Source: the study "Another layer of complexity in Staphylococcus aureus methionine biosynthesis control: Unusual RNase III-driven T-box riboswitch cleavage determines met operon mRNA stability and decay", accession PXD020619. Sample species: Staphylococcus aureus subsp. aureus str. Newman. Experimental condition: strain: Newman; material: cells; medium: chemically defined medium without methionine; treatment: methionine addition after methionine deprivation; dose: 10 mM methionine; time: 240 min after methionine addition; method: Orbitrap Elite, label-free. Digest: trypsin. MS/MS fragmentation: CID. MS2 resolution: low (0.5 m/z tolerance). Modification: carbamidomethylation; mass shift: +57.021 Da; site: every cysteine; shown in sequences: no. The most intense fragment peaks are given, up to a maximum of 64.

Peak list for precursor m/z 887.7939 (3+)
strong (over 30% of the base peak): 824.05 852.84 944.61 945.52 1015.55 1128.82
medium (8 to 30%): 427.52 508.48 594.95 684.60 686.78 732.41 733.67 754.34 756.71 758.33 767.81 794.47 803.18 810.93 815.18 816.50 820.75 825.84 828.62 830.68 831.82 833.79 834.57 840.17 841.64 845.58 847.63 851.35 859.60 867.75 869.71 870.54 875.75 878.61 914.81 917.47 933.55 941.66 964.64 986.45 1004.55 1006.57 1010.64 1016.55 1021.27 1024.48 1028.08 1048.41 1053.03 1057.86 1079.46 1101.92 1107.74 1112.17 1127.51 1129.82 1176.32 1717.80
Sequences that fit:
  IVTSELSYLGGEGNLLAPDETVLDR: 90%
Modifications: none | Chemical formula: C116H189N29O42 | Calculated monoisotopic mass: 2660.3545 Da | Precursor error: +2.0 ppm | Matched intensity: 42% | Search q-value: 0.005 | Residues the ladder does not order: I1-L9, G10-L15, E20-R25
Ion assignments: 732.41 y6, 847.63 y7 +D, 944.61 y8 +P, 1015.55 y9 +A, 508.48 y9 2+, 1128.82 y10 +L, 828.62 y16 2+, 1006.57 b9, 767.81 b15 2+, 824.05 b16 2+ +L, 1717.80 b17 +A, 859.60 b17 2+, 815.18 b16-H2O 2+, 1021.27 b20-H2O 2+, 945.52 y8 iso1, 1016.55 y9 iso1, 1129.82 y10 iso1